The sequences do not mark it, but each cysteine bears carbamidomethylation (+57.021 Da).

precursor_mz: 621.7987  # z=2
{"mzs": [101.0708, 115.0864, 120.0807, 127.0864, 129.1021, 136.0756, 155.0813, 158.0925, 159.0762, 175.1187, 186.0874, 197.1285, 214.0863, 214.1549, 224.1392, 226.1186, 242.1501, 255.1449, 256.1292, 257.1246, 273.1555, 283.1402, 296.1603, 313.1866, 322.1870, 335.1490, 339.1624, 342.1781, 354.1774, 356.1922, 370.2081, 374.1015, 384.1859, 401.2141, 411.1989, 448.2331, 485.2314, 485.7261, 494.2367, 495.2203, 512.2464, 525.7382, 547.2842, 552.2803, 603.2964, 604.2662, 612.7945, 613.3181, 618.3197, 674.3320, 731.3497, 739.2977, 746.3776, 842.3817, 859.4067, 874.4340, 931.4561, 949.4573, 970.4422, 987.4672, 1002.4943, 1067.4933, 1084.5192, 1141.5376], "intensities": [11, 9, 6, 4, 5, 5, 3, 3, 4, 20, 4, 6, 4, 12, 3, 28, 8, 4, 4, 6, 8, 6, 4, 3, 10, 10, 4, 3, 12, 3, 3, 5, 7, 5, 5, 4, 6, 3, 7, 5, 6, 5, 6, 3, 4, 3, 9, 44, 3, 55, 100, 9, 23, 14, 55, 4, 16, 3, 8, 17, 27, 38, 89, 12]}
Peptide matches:
  TGPQQGPEICR | almost certain, 99%
Molecular formula: C50H83N17O18S | Error: +0.5 ppm | Explained intensity: 68% | Bond coverage: 9 of 10 | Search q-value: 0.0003 | Neutral mass: 1241.583 Da | Residues the ladder does not order: P7-E8
Assignments: [(175.12, "y1"), (335.15, "y2"), (448.23, "y3"), (674.33, "y5"), (731.35, "y6"), (859.41, "y7"), (987.47, "y8"), (494.24, "y8++"), (1084.52, "y9"), (1141.54, "y10"), (159.08, "b2"), (256.13, "b3"), (384.19, "b4"), (512.25, "b5"), (158.09, "y1-NH3"), (842.38, "y7-NH3"), (970.44, "y8-NH3"), (485.23, "y8-H2O++"), (485.73, "y8-NH3++"), (1067.49, "y9-NH3"), (495.22, "b5-NH3"), (356.19, "a4"), (612.79, "parent-H2O++"), (127.09, "GP-CO internal"), (155.08, "GP internal"), (186.09, "QG internal"), (226.12, "PQ internal"), (257.12, "QQ internal"), (283.14, "GPQ internal"), (354.18, "PQQ internal"), (411.20, "GPQQ internal"), (101.07, "Imm-Q")]

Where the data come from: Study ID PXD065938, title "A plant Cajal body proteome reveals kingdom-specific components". The biological source of the sample is Nicotiana benthamiana. Sample conditions: material: leaf nuclear fractions and isolated Cajal bodies; extract: fluorescence-activated sorted nuclei and particles, crosslink reversed; method: label-free, Orbitrap Exploris 480, top20 HCD; pooled peak list. Proteins were subjected to digestion with trypsin. Processing: isotope clusters collapsed and converted to charge 1; other peaks left as measured.